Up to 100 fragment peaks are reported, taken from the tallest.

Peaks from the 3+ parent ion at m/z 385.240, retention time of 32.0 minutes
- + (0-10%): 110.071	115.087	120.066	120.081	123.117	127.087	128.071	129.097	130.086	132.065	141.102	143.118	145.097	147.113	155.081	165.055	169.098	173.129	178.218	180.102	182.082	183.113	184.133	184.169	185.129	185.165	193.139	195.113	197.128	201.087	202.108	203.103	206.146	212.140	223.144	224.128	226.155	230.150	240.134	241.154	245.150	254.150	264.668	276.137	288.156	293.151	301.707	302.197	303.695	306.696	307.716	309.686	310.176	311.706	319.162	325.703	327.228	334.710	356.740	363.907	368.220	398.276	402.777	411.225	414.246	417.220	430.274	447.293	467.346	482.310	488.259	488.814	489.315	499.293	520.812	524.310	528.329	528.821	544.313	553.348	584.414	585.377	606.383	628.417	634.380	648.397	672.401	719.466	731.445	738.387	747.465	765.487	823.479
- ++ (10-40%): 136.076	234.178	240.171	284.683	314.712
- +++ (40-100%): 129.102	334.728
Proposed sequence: IM(ox)KKLLTKY, probability 0.90
Mods: oxidation on M2
Elemental formula: C54H96N12O13S
Share of listed intensity explained: 12%
Bond coverage: 7 of 8
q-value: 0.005
Protein's organism: Homo sapiens
Observed mass: 1152.698 Da
Residues whose order the peaks leave open: K4-L5
Fragment assignments: y1 182.082, y2 310.176, y3 411.225, y4 524.310, y6 765.487, y7++ 447.293, y8++ 520.812, b3++ 195.113, y2-NH3 293.151, y8-CH4SO++ 488.814, b2-CH4SO 197.128, b5-H2O++ 306.696, prec-CH4SO+++ 363.907, immonium Y 136.076, y8-CH4SO++ 13C 489.315

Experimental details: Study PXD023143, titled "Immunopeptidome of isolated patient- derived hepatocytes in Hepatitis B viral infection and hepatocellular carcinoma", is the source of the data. This one is from Homo sapiens. Experimental condition: extract: HLA-I bound peptides (immunoprecipitation). No protease step here; the peptides were measured undigested. Tandem mass spectra were obtained on Orbitrap Fusion Lumos by means of HCD fragmentation.